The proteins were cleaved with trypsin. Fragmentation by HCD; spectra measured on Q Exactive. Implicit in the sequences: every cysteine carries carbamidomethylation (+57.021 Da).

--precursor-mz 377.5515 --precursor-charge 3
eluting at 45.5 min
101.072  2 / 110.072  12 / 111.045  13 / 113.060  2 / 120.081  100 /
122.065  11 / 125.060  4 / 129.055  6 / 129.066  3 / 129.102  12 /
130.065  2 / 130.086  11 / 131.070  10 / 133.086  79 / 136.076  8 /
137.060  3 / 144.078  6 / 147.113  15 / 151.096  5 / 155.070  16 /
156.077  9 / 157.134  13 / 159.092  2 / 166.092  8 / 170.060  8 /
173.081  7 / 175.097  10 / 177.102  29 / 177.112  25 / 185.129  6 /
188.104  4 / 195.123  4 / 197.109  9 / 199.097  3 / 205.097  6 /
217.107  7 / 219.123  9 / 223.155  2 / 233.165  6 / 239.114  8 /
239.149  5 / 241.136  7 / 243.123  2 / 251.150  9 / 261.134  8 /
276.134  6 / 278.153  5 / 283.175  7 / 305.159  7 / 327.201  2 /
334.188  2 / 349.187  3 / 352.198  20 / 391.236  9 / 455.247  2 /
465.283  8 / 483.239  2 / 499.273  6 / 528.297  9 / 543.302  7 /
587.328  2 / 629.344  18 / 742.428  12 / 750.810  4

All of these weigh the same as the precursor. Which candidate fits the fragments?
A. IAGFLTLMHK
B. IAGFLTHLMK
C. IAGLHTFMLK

B - IAGFLTHLMK. Number of matched b and y ions: 5 for A, 7 for B and 3 for C.

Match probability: 99%
Assignments: imm. F = 120.081 | int. LTH = 352.198 | y5 = 629.344 | y1 = 147.113 | a2 = 157.134 | y6 = 742.428 | y1-H2O = 129.102 | imm. H = 110.072 | y1-NH3 = 130.086 | y4 = 528.297 | y3 = 391.236 | int. LTHL = 465.283 | int. AGF = 276.134 | b2 = 185.129 | y2 = 278.153 | int. LTH-H2O = 334.188 | int. THLM = 483.239